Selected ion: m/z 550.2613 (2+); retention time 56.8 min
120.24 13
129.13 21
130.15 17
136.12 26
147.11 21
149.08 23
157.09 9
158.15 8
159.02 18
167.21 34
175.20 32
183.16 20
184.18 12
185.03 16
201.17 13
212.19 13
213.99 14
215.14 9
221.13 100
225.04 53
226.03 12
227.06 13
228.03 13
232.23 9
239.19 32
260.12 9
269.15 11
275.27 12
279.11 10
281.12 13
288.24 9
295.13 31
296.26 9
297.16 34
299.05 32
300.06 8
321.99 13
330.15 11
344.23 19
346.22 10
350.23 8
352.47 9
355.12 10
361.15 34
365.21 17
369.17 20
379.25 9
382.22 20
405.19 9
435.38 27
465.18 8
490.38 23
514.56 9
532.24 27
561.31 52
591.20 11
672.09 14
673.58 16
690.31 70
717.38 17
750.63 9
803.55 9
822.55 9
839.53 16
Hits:
  [-17.0265]-QNALEAEWR (prob. 99%)
Modifications: cyclisation to pyroglutamate on the N-terminus | Elemental formula: C48H70N14O16 | Theoretical neutral mass: 1098.5094 Da | Precursor mass error: -1.2 ppm | Intensity explained: 25% | Bonds covered: 6 of 8 | Organism: Homo sapiens | Measured neutral mass: 1098.508 Da
Annotated peaks: [(175.20, "y1+"), (361.15, "y2+"), (490.38, "y3+"), (561.31, "y4+"), (690.31, "y5+"), (803.55, "y6+"), (297.16, "b3+"), (344.23, "y2-NH3+"), (279.11, "b3-H2O+"), (269.15, "a3+"), (159.02, "immonium W")]

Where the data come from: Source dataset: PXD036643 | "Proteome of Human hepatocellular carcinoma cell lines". In terms of species, the sample is from Homo sapiens. The sample: run type: fraction series; strain: HCCLM3; material: cultured cells; health: hepatocellular carcinoma; medium: DMEM with 10% fetal bovine serum; extract: whole-cell lysate tryptic peptides, high-pH reversed-phase fractionated; fraction: 2. The protease here was trypsin. Acquired on Q Exactive HF with HCD. Fragment masses are of low resolution, good to about 0.5 m/z.